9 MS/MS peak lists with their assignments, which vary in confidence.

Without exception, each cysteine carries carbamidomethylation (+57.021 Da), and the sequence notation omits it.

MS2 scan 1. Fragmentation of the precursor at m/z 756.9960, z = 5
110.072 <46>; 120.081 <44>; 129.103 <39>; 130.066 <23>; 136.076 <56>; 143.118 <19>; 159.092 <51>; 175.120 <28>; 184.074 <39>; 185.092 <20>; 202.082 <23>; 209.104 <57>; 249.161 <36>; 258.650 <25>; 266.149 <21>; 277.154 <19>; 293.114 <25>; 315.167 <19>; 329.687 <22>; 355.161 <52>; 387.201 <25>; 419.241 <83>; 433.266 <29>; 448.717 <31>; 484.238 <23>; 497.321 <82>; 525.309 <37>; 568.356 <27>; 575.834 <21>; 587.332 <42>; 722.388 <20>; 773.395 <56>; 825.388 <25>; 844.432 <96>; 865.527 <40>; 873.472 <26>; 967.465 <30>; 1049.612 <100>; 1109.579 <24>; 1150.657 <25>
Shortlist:
* HAPLPAADAPPAWSSAQAAVSNILYETPSPSLAPPKR at M+2 (60%)
* HAPLPAADAPPAWSSAQAAVSN[Deamidated]ILYETPSPSLAPPKR at M+1 (25%)
* HAPLPAADAPPAWSSAQ[Deamidated]AAVSNILYETPSPSLAPPKR at M+1 (5%)
A deamidated peptide is hard to tell from a heavier isotope of the unmodified one.
Annotated peaks (best match): y1 (175.120); y4 (497.321); y4^2 (249.161); y5 (568.356); y8 (865.527); y8^2 (433.266); y10 (1049.612); y10^2 (525.309); y11 (1150.657); y11^2 (575.834); b2 (209.104); b4 (419.241); b5^2 (258.650); b6 (587.332); b7^2 (329.687); b8 (773.395); b8^2 (387.201); b9 (844.432); b12 (1109.579); internal-PS (185.092); internal-SN (202.082); internal-APP (266.149); internal-LY (277.154); internal-YE (293.114); internal-SNI (315.167); internal-PAAD (355.161); imm. H (110.072); imm. Y (136.076); imm. W (159.092)

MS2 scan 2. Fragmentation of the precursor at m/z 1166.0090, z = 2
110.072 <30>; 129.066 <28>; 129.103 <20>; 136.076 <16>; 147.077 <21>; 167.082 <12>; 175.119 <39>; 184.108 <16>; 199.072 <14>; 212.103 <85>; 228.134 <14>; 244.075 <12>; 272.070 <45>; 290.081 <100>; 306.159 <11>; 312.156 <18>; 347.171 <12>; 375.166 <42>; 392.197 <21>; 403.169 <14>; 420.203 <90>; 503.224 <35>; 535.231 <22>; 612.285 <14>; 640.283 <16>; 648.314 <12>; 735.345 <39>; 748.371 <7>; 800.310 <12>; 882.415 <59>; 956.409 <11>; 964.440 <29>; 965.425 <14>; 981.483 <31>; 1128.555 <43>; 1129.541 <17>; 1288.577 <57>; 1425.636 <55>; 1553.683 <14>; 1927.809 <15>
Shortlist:
* ECIPNYQHCFVFSIDNMR at M+1 (98%)
Modifications: only the fixed ones; Formula: C101H148N28O30S3; Bonds covered: 14 of 17
Annotated peaks: y1 (175.119); y2 (306.159); y3 (420.203); y4 (535.231); y5 (648.314); y6 (735.345); y7 (882.415); y8 (981.483); y9 (1128.555); y10 (1288.577); y11 (1425.636); y12 (1553.683); y15^2 (964.440); b2 (290.081); b3 (403.169); b2-H2O (272.070); a3 (375.166); internal-PN-CO (184.108); internal-PN (212.103); internal-PNYQ (503.224); internal-PNYQH (640.283); internal-PNYQHC (800.310); imm. H (110.072); imm. Y (136.076)

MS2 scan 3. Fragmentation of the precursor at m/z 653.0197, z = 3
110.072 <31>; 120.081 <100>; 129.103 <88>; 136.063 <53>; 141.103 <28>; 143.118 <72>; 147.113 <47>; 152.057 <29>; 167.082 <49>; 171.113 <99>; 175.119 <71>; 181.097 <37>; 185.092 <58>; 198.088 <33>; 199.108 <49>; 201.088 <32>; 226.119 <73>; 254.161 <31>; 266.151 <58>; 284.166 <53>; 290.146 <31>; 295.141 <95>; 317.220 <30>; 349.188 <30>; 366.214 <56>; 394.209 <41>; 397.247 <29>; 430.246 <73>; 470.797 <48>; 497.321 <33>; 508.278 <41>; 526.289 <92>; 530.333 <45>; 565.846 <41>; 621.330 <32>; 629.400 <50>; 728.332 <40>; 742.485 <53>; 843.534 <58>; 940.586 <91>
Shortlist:
* PSVLEPQS[Phospho]VPTLVNVGLK (99%)
Modifications: phosphorylation on S8; Formula: C85H146N21O29P; Bonds covered: 10 of 17
Annotated peaks: y1 (147.113); y3 (317.220); y5 (530.333); y6 (629.400); y7 (742.485); y8 (843.534); y9 (940.586); y9^2 (470.797); b2 (185.092); b4 (397.247); b5 (526.289); y1-H2O (129.103); b2-H2O (167.082); b3-H2O (266.151); b5-H2O (508.278)

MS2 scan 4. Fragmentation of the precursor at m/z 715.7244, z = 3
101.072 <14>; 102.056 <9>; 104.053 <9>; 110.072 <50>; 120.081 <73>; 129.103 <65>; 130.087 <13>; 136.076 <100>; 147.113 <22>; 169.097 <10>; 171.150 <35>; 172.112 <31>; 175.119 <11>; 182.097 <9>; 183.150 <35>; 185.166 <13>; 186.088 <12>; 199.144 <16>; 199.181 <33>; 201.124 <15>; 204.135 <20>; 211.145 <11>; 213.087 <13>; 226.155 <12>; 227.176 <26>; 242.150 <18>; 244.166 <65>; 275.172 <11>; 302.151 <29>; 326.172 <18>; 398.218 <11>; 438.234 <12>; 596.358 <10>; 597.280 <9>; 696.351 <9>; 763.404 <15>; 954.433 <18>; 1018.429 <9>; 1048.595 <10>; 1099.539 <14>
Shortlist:
* VVFLHPLQNYAVIQYDPK at M+1 (90%)
Modifications: none; Formula: C103H154N24O26; Bonds covered: 6 of 17
Annotated peaks: y1 (147.113); y2 (244.166); y6 (763.404); b2 (199.144); b5 (596.358); b9 (1048.595); y1-H2O (129.103); y1-NH3 (130.087); y2-H2O (226.155); a2 (171.150); internal-PL-CO (183.150); internal-PL (211.145); internal-DP (213.087); internal-LQ (242.150); internal-FLH (398.218); imm. Q (101.072); imm. H (110.072); imm. F (120.081); imm. Y (136.076)

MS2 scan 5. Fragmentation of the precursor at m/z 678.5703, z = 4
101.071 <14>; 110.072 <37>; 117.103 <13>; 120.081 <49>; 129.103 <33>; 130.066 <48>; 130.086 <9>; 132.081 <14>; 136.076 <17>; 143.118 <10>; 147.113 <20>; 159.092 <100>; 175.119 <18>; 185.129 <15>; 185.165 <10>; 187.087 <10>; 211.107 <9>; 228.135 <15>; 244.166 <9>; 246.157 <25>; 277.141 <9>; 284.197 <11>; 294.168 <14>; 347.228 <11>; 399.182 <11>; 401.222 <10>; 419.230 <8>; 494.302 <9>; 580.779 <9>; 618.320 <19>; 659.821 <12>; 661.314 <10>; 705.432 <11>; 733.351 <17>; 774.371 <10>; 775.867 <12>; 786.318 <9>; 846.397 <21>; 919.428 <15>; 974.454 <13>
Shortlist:
* HRPAPNAQGSSGWFGWGAGGADDAAAAK at M+1 (85%)
Modifications: none; Formula: C118H168N38O37; Bonds covered: 7 of 27
Annotated peaks: y1 (147.113); y7 (661.314); y10 (846.397); y12 (974.454); b2 (294.168); b12^2 (580.779); b15^2 (775.867); y1-H2O (129.103); y1-NH3 (130.086); b2-NH3 (277.141); imm. Q (101.071); imm. H (110.072); imm. F (120.081); imm. W (159.092)

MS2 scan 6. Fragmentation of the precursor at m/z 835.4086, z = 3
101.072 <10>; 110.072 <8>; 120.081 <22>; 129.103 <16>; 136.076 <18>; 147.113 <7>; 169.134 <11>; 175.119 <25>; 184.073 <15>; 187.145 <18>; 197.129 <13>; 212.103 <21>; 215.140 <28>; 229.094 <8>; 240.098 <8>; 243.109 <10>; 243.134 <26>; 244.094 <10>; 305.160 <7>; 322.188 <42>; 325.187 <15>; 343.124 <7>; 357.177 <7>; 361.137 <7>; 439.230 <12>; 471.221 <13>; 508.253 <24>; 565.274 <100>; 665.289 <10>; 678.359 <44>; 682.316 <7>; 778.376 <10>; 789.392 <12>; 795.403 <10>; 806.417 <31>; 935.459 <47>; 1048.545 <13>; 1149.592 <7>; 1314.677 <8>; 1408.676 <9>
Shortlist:
* IENNPNINSVGSDTLEQIGGEFR at M+1 (95%)
Modifications: none; Formula: C105H167N31O40; Bonds covered: 15 of 22
Annotated peaks: y1 (175.119); y2 (322.188); y4 (508.253); y5 (565.274); y6 (678.359); y7 (806.417); y8 (935.459); y9 (1048.545); y10 (1149.592); y13 (1408.676); b2 (243.134); b3 (357.177); b4 (471.221); b6 (682.316); b7 (795.403); y2-NH3 (305.160); y7-NH3 (789.392); b6-NH3 (665.289); b7-NH3 (778.376); a2 (215.140); internal-NP (212.103); internal-NN (229.094); internal-EN (244.094); internal-PNI (325.187); internal-GSDT (361.137); internal-NPNI (439.230); imm. Q (101.072); imm. F (120.081)

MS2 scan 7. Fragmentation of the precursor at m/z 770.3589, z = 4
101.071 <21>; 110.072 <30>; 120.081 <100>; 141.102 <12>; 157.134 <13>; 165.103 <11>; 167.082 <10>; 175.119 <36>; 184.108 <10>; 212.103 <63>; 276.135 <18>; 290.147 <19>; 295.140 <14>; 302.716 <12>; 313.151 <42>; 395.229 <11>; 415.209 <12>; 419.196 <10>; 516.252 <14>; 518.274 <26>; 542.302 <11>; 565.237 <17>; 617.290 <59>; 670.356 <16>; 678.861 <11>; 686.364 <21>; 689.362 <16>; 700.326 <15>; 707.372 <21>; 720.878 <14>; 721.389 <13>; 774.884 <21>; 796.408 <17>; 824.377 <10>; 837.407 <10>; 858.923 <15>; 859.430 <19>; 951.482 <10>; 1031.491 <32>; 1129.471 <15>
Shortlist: not identified

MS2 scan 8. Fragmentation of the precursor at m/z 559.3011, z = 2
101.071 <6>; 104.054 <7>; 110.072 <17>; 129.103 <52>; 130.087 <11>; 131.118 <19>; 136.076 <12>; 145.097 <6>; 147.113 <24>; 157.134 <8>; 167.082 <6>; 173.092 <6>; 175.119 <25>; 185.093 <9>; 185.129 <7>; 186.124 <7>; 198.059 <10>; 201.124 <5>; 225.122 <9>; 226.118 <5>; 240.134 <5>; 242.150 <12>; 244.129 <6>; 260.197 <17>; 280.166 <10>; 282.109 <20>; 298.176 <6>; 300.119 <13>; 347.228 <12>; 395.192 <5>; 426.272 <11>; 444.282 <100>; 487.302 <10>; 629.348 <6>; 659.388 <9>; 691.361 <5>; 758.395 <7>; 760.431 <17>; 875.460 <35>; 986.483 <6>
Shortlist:
* LQDTTAAIQR at M+1 (99%)
Modifications: none; Formula: C46H81N15O17; Bonds covered: 5 of 9
Annotated peaks: y1 (175.119); y4 (487.302); y6 (659.388); y7 (760.431); y8 (875.460); b2 (242.150); y9-NH3 (986.483); b2-NH3 (225.122); internal-TAA-H2O (226.118); internal-TAA (244.129); imm. Q (101.071)

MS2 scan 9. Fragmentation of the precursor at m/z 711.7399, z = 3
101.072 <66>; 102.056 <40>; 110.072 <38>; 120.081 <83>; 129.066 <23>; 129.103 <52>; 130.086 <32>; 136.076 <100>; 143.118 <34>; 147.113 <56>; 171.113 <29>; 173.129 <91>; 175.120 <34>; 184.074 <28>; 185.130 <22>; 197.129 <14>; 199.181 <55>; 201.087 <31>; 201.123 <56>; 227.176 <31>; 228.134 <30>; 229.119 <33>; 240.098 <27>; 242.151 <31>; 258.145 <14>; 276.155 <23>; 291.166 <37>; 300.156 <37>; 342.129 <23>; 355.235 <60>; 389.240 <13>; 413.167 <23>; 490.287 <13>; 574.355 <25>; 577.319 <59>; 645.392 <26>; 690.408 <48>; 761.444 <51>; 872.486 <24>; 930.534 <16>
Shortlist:
* LLQISFIDLAEQALSTLEK at M+1 (98%)
Modifications: none; Formula: C97H162N22O31; Bonds covered: 10 of 18
Annotated peaks: y1 (147.113); y2 (276.155); y3 (389.240); y4 (490.287); y5 (577.319); y6 (690.408); y7 (761.444); b2 (227.176); b3 (355.235); b8 (930.534); y1-H2O (129.103); y1-NH3 (130.086); y2-H2O (258.145); y8-NH3 (872.486); a2 (199.181); internal-DLA (300.156); imm. Q (101.072); imm. E (102.056); imm. F (120.081)

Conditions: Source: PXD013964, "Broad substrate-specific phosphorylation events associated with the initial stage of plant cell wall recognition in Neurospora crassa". Organism(s): Neurospora crassa. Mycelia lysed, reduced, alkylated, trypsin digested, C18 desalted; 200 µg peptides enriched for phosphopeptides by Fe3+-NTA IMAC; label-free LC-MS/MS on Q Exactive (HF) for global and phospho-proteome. Proteolysis: trypsin.